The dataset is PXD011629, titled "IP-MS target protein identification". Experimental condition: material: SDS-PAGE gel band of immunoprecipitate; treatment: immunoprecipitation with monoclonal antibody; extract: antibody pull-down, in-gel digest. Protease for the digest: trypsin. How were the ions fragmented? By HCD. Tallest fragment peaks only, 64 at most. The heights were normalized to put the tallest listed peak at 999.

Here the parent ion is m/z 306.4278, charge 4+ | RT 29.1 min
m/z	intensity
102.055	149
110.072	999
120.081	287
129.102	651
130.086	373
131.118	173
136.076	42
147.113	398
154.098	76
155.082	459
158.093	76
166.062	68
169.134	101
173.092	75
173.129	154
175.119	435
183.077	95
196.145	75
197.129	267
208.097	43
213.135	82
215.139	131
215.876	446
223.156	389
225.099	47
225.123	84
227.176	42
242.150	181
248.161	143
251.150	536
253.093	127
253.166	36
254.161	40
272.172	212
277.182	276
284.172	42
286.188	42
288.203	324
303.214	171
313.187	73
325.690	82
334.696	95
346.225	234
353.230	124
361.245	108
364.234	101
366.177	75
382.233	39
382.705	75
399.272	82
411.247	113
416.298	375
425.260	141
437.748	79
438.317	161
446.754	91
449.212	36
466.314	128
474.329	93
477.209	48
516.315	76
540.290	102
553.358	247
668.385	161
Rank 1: LQAELDHLRK
Match probability: 0.99
Runners-up: none in contention
Modifications: none
Molecular formula: C53H91N17O16
Monoisotopic mass: 1221.6830 Da
Mass error: -0.7 ppm
Explained intensity: 41%
Peak identities: 110.072 [immonium H] | 129.102 [y1-18] | 147.113 [y1] | 416.298 [y3] | 130.086 [y1-17] | 277.182 [y4(2+)] | 553.358 [y4] | 242.150 [b2] | 303.214 [y2] | 668.385 [y5] | 102.055 [immonium E] | 334.696 [y5(2+)] | 446.754 [y7-18(2+)] | 225.123 [b2-17] | 325.690 [y5-18(2+)] | 399.272 [y3-17] | 366.177 [int LDH] | 313.187 [b3] | 286.188 [y2-17] | 382.233 [y6-18(2+)]